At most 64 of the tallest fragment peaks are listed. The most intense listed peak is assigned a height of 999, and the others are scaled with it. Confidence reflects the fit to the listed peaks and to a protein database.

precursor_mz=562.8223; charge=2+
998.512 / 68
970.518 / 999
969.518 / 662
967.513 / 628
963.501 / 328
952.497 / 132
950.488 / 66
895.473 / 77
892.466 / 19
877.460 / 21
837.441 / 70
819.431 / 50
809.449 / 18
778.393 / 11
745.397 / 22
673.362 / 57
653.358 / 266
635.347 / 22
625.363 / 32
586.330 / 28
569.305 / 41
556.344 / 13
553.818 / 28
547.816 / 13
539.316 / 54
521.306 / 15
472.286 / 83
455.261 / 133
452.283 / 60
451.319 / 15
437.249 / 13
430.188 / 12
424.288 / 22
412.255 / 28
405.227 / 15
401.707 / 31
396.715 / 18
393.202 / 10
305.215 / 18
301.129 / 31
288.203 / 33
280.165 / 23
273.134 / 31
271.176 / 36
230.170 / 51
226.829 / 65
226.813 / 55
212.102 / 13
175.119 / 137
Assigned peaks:
175.119	y1
271.176	y2-NH3
288.203	y2
305.215	whole tag
424.288	a1
452.283	b1
455.261	y4-NH3
472.286	y4
521.306	b2-H2O
539.316	b2
553.818	precursor-H2O++
569.305	y5-NH3
586.330	y5
625.363	a3
635.347	b3-H2O
653.358	b3
673.362	y6
809.449	a5
819.431	b5-H2O
837.441	b5
Likeliest peptide: [+304.2071]-FSNPSLR
Confidence: confident
Precursor mass error: -0.9 ppm | Bonds covered: 5 of 6

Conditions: Proteins were subjected to digestion with trypsin. MS/MS acquired on Orbitrap Fusion Lumos.